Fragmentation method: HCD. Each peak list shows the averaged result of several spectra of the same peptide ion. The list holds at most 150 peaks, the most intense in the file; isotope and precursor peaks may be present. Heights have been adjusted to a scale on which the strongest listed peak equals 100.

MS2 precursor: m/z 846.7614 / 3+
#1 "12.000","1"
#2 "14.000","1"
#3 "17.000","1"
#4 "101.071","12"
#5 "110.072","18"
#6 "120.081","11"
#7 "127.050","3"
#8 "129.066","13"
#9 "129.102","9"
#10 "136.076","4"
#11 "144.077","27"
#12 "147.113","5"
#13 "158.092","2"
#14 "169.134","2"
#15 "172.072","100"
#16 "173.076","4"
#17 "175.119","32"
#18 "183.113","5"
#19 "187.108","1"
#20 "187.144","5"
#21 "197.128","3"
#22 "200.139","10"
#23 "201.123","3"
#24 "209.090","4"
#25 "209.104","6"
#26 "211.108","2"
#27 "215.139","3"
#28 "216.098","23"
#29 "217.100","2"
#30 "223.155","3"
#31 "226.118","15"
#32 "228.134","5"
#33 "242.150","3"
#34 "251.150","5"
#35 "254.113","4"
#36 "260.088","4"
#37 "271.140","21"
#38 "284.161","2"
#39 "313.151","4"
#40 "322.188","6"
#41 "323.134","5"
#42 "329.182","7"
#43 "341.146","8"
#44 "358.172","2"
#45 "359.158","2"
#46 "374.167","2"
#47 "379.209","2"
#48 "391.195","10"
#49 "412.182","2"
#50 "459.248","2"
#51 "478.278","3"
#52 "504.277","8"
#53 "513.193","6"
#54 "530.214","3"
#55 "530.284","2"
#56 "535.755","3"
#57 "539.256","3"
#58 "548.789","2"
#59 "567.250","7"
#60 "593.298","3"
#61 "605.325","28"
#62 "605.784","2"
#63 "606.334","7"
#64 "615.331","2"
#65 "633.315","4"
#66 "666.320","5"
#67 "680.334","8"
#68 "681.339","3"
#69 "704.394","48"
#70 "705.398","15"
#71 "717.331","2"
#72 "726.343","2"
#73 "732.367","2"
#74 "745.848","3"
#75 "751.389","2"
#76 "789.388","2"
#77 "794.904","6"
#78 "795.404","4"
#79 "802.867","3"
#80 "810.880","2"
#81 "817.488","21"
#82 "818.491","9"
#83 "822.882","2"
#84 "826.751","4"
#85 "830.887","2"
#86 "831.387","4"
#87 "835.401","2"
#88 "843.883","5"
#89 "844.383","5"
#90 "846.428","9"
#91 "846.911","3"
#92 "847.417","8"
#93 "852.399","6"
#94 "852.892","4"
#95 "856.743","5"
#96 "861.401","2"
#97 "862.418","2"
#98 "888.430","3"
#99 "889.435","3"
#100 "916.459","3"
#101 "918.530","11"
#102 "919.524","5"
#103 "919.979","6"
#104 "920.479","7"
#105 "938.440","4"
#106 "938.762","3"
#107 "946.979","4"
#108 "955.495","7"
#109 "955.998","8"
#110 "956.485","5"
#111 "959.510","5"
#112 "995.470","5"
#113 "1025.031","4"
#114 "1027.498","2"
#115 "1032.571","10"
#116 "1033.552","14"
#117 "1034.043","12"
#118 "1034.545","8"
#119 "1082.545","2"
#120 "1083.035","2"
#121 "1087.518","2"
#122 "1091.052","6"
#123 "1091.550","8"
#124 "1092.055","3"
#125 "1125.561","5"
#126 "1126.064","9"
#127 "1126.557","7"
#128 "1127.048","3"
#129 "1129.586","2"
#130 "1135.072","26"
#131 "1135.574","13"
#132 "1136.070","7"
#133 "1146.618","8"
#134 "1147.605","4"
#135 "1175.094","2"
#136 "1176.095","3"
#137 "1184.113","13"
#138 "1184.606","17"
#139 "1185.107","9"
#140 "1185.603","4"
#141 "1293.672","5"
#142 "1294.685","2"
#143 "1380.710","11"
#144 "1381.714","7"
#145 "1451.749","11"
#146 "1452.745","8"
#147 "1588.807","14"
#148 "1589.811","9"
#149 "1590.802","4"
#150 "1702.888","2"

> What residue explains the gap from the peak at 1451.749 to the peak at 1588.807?
The gap is 137.058, which matches histidine (H), residue mass 137.059.

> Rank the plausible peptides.
(+43.01)-QVSDGVAHIHASFNNTIVTITDR
P(correct): 99%

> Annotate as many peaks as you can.
175.119 [y1 +R], 391.195 [y3 +TD], 504.277 [y4 +I], 605.325 [y5 +T], 704.394 [y6 +V], 817.488 [y7 +I], 918.530 [y8 +T], 1032.571 [y9 +N], 1146.618 [y10 +N], 1293.672 [y11 +F], 1380.710 [y12 +S], 1451.749 [y13 +A], 1588.807 [y14 +H], 794.904 [y14(2+)], 919.979 [y16(2+) +HI], 955.495 [y17(2+) +A], 1033.552 [y19(2+) +GV], 1091.052 [y20(2+) +D], 1184.113 [y22(2+) +VS], 172.072 [b1 +(+43.01)-Q], 271.140 [b2 +V], 358.172 [b3 +S], 530.214 [b5 +DG], 1087.518 [b10], 810.880 [b15(2+)], 861.401 [b16(2+) +T], 158.092 [y1-NH3], 374.167 [y3-NH3], 1129.586 [y10-NH3], 946.979 [y17-NH3(2+)], 1025.031 [y19-NH3(2+)], 1082.545 [y20-NH3(2+)], 1125.561 [y21-H2O(2+)], 1126.064 [y21-NH3(2+)], 1175.094 [y22-H2O(2+)], 254.113 [b2-NH3], 341.146 [b3-NH3], 513.193 [b5-NH3], 535.755 [b10-NH3(2+)], 852.399 [b16-H2O(2+)], 144.077 [a1], 183.113 [int. VT-H2O], 187.108 [int. VS], 187.144 [int. TI-CO], 197.128 [int. TI-H2O], 201.123 [int. VT], 209.104 [int. AH], 215.139 [int. TI], 216.098 [int. NT], 223.155 [int. HI-CO], 228.134 [int. GVA], 251.150 [int. HI], 260.088 [int. SDG], 322.188 [int. AHI], 329.182 [int. NTI], 359.158 [int. VSDG], 459.248 [int. AHIH], 101.071 [immonium Q], 110.072 [immonium H], 120.081 [immonium F], 173.076 [b1 13C], 217.100 [int. NT 13C], 606.334 [y5 13C], 705.398 [y6 13C], 795.404 [y14(2+) 13C], 818.491 [y7 13C], 852.892 [b16-H2O(2+) 13C], 919.524 [y8 13C], 920.479 [y16(2+) 13C], 955.998 [y17(2+) 13C], 956.485 [y17(2+) 13C2], 1034.043 [y19(2+) 13C], 1034.545 [y19(2+) 13C2], 1083.035 [y20-NH3(2+) 13C], 1091.550 [y20(2+) 13C], 1092.055 [y20(2+) 13C2], 1126.557 [y21-NH3(2+) 13C], 1127.048 [y21-NH3(2+) 13C2], 1147.605 [y10 13C], 1184.606 [y22(2+) 13C], 1185.107 [y22(2+) 13C2], 1185.603 [y22(2+) 13C3], 1294.685 [y11 13C], 1381.714 [y12 13C], 1452.745 [y13 13C], 1589.811 [y14 13C], 1590.802 [y14 13C2]